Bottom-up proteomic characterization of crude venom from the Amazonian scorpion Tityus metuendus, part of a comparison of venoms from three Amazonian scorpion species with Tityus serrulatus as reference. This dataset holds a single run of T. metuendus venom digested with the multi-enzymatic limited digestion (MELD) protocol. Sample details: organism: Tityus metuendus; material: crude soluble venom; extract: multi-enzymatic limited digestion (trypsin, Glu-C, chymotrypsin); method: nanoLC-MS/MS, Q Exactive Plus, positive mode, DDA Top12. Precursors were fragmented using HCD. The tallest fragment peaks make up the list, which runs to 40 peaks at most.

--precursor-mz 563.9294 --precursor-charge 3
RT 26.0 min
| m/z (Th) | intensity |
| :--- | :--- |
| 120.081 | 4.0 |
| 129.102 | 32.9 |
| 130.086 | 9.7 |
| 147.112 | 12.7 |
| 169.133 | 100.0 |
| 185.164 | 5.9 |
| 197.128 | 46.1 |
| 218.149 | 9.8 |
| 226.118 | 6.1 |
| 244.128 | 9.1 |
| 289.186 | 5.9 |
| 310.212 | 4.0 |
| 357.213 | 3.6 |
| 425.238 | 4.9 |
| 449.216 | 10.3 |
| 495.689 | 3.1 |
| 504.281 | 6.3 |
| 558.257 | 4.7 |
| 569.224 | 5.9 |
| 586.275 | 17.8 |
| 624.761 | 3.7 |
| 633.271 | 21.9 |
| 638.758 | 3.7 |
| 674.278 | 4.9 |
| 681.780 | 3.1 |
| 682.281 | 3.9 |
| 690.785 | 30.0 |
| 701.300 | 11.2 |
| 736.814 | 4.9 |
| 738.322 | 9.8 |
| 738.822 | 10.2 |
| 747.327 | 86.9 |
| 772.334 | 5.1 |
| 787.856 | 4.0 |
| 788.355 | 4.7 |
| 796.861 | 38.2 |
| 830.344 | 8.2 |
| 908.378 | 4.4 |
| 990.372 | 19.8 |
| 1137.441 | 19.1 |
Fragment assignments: y9 (990.372) | y9^2 (495.689) | y10 +F (1137.441) | y10^2 (569.224) | y11^2 +K (633.271) | y12^2 +D (690.785) | y13^2 +I (747.327) | y14^2 +V (796.861) | b2 +PV (197.128) | b3 +I (310.212) | b4 +D (425.238) | y2-NH3 (244.128) | y11-NH3^2 (624.761) | y12-H2O^2 (681.780) | y13-H2O^2 (738.322) | y14-H2O^2 (787.856) | a2 (169.133) | prec-NH3^3 (558.257) | internal IDK (357.213) | internal IDKF (504.281) | imm. F (120.081) | y12-H2O^2 iso1 (682.281) | y13-H2O^2 iso1 (738.822) | y14-H2O^2 iso1 (788.355)
Best match: PVIDKFCEDHCAAKN
Estimated probability: 90%
Modified residues: none
Precursor mass error: +0.8 ppm
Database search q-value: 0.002
Observed mass: 1688.766 Da
Stretches of unproven order: C7-N15